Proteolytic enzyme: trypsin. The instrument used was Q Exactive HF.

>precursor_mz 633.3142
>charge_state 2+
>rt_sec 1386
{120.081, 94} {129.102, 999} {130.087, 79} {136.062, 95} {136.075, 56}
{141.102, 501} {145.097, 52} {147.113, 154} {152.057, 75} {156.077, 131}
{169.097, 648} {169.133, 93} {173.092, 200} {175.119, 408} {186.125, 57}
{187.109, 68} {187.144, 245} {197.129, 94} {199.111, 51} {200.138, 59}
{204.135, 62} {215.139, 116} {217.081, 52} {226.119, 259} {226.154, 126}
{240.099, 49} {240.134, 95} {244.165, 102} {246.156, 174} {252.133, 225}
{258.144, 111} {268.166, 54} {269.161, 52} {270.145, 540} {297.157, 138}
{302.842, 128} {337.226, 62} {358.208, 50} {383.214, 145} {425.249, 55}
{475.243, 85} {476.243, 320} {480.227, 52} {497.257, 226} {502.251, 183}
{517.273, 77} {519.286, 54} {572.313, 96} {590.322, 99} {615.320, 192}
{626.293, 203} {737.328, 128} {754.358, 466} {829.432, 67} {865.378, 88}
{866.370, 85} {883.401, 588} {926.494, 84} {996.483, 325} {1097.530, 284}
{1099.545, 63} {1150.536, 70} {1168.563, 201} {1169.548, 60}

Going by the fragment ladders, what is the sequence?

For the precursor at m/z 633.3142 in charge state 2+, the neutral mass is 1264.614 Da.

y series, C-terminal residue first, counted from water plus a proton (19.018):
y1 175.119: +156.101 = R
y2 246.156: +71.037 = A
y3 383.214: +137.058 = H
y4 497.257: +114.043 = N
y5 626.293: +129.036 = E
y6 754.358: +128.065 = Q
y8 996.483: +242.125 = a gap (could be E + L/I, or K + N, in either order)
y9 1097.530: +101.047 = T
y10 1168.563: +71.033 = A
What remains between the final y ion and the whole peptide (MH+)? 97.06 = P

The b ions, taken from the N-terminus, build up from a proton (1.007):
b2 169.097: +168.090 = a gap (could be A + P, in either order)
b3 270.145: +101.048 = T

Reading, N- to C-terminus: PAT<gap 242.125>QENHAR (unresolved stretches are given as masses).

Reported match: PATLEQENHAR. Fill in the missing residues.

242.125 = LE (calculated 242.127)
The whole peptide comes to 1264.616 Da, against 1264.614 measured.

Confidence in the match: high, 99%
Ion assignments:
169.097 b2
270.145 b3
141.102 a2
754.358 y6
175.119 y1
996.483 y8
1097.530 y9
187.144 int(TL-CO)
497.257 y4
252.133 b3-H2O
626.293 y5
1168.563 y10
173.092 int(AT)
246.156 y2
383.214 y3
737.328 y6-NH3
215.139 int(TL)
197.129 int(TL-H2O)
866.370 y7-NH3
480.227 y4-NH3
145.097 int(AT-CO)